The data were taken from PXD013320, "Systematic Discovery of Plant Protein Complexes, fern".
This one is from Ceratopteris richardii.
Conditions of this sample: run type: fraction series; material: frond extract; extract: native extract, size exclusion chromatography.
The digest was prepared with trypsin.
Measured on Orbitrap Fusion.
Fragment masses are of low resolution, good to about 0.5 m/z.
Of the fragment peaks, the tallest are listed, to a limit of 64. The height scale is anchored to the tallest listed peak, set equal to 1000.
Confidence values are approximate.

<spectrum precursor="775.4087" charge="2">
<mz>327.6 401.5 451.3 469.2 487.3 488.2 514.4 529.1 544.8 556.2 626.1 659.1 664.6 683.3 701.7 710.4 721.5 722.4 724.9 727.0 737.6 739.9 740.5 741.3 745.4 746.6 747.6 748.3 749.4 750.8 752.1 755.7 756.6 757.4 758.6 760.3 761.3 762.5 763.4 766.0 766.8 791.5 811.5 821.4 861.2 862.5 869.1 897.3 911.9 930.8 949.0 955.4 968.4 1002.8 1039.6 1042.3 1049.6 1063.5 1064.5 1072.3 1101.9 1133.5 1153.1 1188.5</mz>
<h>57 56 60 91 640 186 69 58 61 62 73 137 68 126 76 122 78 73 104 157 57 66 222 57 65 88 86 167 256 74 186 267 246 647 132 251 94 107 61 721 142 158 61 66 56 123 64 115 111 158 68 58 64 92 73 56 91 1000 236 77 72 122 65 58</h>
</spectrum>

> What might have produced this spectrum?
AALAALAAHASDPSQR (99%)

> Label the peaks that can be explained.
469.2 -> y4-18 | 487.3 -> y4 | 488.2 -> y4 M+1 | 739.9 -> y15^2 | 760.3 -> y7 | 761.3 -> y7 M+1 | 766.0 -> p-18^2 | 861.2 -> b10 | 897.3 -> y8 | 968.4 -> y9 | 1063.5 -> b12 | 1064.5 -> b12 M+1